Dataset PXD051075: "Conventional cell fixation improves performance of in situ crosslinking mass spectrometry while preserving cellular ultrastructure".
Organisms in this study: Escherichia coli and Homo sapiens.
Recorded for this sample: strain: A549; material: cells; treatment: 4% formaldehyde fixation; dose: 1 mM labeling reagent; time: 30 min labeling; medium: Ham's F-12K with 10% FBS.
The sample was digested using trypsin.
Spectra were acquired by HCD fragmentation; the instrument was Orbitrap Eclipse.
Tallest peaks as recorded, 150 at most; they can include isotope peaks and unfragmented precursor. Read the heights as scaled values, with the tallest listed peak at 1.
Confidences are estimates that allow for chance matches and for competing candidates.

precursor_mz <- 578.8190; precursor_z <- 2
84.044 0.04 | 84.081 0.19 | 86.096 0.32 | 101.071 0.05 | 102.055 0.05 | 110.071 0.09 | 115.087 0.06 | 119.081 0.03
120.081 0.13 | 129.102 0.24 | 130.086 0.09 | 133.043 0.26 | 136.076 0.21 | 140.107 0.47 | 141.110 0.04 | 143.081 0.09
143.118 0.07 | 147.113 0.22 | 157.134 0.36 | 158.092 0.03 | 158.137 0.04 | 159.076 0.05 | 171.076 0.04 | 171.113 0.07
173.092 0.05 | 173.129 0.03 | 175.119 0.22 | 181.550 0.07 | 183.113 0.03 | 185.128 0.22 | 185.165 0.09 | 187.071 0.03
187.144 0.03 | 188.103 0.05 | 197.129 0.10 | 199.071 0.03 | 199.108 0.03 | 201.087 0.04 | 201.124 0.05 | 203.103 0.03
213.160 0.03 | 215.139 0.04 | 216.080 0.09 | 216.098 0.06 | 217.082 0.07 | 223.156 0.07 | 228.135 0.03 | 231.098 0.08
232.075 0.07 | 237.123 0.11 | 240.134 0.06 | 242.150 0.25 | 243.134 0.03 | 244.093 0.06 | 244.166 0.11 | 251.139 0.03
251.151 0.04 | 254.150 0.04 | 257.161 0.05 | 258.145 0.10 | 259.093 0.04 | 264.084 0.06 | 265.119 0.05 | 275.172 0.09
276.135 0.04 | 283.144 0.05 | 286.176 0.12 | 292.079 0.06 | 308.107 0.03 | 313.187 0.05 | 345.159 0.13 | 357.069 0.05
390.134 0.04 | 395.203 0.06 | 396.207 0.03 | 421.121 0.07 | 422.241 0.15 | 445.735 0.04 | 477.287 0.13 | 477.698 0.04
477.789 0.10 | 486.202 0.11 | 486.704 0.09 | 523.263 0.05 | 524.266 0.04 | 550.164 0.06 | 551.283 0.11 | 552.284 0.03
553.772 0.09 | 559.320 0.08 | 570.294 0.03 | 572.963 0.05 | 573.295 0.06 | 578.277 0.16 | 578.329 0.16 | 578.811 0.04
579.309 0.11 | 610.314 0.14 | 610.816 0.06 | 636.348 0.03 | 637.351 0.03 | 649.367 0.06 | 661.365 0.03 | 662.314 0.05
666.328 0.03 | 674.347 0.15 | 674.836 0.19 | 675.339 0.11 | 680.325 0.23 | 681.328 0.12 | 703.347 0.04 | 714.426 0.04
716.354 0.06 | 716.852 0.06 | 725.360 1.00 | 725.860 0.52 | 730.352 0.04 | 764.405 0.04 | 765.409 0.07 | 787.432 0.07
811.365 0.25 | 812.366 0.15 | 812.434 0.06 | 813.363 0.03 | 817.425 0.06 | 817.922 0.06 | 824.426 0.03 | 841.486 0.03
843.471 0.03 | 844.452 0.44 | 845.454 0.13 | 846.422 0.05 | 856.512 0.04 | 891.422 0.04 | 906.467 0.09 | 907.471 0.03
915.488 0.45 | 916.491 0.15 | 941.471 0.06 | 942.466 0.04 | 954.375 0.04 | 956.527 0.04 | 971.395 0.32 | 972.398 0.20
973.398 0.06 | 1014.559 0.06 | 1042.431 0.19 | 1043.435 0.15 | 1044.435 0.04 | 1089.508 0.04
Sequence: AAVAGLDK(+56.03)AER (0.90)
Bonds covered: 7 of 10
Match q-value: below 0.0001
Protein match: Trifunctional purine biosynthetic protein adenosine-3 (GART, P22102)
Observed mass: 1155.623 Da
Residues the ladder does not order: K8-E10
Labelled peaks: 175.119: y(1), 559.320: y(4), 674.347: y(5), 787.432: y(6), 844.452: y(7), 915.488: y(8), 1014.559: y(9), 143.081: b(2), 242.150: b(3), 313.187: b(4), 158.092: y(1)-NH3, 765.409: b(8)-NH3, 115.087: a(2), 228.135: internal-VAG, 84.044: E-H2O immonium, 86.096: L/I immonium, 102.055: E immonium, 845.454: y(7) M+1, 916.491: y(8) M+1